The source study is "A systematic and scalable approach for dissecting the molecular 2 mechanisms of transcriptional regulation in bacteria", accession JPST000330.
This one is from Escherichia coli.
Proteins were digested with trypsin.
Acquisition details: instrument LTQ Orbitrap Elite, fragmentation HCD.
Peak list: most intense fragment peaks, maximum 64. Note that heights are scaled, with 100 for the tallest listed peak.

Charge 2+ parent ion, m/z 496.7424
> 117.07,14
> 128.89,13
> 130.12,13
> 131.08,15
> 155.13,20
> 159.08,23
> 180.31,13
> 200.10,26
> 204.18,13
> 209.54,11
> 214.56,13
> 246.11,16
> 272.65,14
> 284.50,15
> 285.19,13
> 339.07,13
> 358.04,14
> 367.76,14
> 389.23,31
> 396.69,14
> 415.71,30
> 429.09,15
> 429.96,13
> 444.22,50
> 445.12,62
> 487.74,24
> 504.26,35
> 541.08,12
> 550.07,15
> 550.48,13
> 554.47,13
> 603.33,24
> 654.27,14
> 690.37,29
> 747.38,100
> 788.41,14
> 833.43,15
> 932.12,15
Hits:
1. SGTGSVDYAK(+8.01)	0.99
Chemical formula: C35[13C]6H65N9[15N]2O17; Calculated monoisotopic mass: 991.4702 Da; Mass error: +0.1 ppm; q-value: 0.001; Species: Escherichia coli; Precursor neutral mass: 991.470 Da
Ion assignments: y1 (155.13); y3 (389.23); y4 (504.26); y5 (603.33); y6 (690.37); y7 (747.38); b3 (246.11); y8-H2O 2+ (415.71); y9-H2O 2+ (444.22); a2 (117.07); prec-H2O 2+ (487.74); GT-CO internal (131.08); GT internal (159.08)